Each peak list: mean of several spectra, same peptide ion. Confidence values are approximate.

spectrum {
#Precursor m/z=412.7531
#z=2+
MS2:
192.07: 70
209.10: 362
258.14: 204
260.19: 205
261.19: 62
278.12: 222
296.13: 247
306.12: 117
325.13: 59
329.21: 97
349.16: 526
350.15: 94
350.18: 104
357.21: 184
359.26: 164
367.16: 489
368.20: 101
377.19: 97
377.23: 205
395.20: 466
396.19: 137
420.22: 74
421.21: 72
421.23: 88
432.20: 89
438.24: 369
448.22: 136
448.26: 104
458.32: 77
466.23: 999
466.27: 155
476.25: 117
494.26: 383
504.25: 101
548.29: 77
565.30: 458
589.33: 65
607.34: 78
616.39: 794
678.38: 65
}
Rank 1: AHSAVVLK (99%)
Modified residues: none
Monoisotopic mass: 823.4916 Da
Explained intensity: 74%
Fragment matches: 209.10 -> b2; 258.14 -> int SAV; 260.19 -> y2; 261.19 -> y2 isotope; 278.12 -> b3-H2O; 296.13 -> b3; 349.16 -> b4-H2O; 350.15 -> b4-H2O isotope; 357.21 -> int SAVV; 359.26 -> y3; 367.16 -> b4; 377.23 -> y7 2+; 395.20 -> int HSAV; 438.24 -> a5; 448.22 -> b5-H2O; 458.32 -> y4; 466.23 -> b5; 565.30 -> b6; 616.39 -> y6; 678.38 -> b7

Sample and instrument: organism=Zea mays. Ions fragmented via CID.